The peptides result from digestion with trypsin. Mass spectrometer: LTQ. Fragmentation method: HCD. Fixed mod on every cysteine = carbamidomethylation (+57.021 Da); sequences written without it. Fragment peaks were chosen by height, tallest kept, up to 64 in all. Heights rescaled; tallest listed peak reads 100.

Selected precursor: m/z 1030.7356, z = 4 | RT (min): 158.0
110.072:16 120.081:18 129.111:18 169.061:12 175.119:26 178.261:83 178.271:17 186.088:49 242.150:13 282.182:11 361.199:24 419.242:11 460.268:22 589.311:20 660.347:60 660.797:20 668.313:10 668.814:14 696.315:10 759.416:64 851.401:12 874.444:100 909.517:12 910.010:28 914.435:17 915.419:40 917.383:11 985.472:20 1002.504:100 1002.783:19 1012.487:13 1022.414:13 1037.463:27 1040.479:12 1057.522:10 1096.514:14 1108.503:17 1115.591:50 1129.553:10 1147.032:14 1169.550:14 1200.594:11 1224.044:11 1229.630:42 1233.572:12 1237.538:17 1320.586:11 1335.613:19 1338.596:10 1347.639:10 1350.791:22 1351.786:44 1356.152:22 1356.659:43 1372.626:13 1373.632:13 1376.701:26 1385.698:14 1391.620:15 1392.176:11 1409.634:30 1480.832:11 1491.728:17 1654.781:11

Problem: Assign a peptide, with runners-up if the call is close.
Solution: ANIGAASHEADAETAPLAHPEHFQYDFNLQDVAEVWR [99%]

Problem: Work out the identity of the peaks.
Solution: 175.119 = y1, 361.199 = y2, 460.268 = y3, 589.311 = y4, 660.347 = y5, 759.416 = y6, 874.444 = y7, 1002.504 = y8, 1115.591 = y9, 1229.630 = y10, 1376.701 = y11, 1491.728 = y12, 1654.781 = y13, 1147.032 = y18²⁺, 1356.152 = y22²⁺, 186.088 = b2, 851.401 = b9, 1037.463 = b11, 1108.503 = b12, 1237.538 = b13, 1338.596 = b14, 1409.634 = b15, 914.435 = b19²⁺, 1169.550 = b23²⁺, 1233.572 = b24²⁺, 1372.626 = b26²⁺, 915.419 = b26³⁺, 985.472 = y8-NH3, 1347.639 = y22-NH3²⁺, 169.061 = b2-NH3, 1320.586 = b14-H2O, 660.797 = b14-H2O²⁺, 1391.620 = b15-H2O, 696.315 = b15-H2O²⁺, 242.150 = internal-LQ, 282.182 = internal-APL, 419.242 = internal-PLAH, 110.072 = immonium H, 120.081 = immonium F, 1356.659 = y22²⁺ 13C

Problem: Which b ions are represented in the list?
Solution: b2, b9, b11, b12, b13, b14, b15, b19, b23, b24 and b26.

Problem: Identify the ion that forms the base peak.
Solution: That's y7 at m/z 874.444, in other words the last 7 residues (DVAEVWR), charge 1+.

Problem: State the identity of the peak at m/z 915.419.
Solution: Peak at m/z 915.419, assigned b26³⁺: the first 26 residues (ANIGAASHEADAETAPLAHPEHFQYD), charge 3+.

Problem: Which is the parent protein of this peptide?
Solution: Probable 6-phosphogluconate dehydrogenase protein (RHE_CH03488, Q2K4J2), residues 215 to 251.